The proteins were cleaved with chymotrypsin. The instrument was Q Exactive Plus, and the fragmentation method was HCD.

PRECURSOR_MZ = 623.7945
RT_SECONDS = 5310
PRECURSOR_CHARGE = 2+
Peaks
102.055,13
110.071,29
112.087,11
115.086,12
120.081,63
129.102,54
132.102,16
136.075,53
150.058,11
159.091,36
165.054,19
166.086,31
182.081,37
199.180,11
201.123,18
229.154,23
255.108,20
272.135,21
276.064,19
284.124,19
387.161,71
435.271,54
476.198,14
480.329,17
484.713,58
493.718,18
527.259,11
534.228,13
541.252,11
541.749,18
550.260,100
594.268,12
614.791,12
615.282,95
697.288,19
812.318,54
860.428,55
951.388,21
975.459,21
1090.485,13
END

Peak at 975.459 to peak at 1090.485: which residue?
The gap equals 115.026 and corresponds to aspartate (D), which has a residue mass of 115.027.

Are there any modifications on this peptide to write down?
No.

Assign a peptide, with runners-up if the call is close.
RDDFYDRLF
Est. probability: 0.99

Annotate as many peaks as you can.
precursor-NH3++: 615.282
b3+: 387.161
imm F: 120.081
b7++: 484.713
y6+: 860.428
b6+: 812.318
y3+: 435.271
imm Y: 136.075
y1+: 166.086
b7-NH3+: 951.388
b2+: 272.135
y7+: 975.459
b2-NH3+: 255.108
b5+: 697.288
b7-NH3++: 476.198
y8+: 1090.485
b4+: 534.228
precursor-H2O++: 614.791
b8++: 541.252
imm R-NH3: 112.087

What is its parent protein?
RNA-binding protein Raly (RALY, Q9UKM9), residues 120 to 128.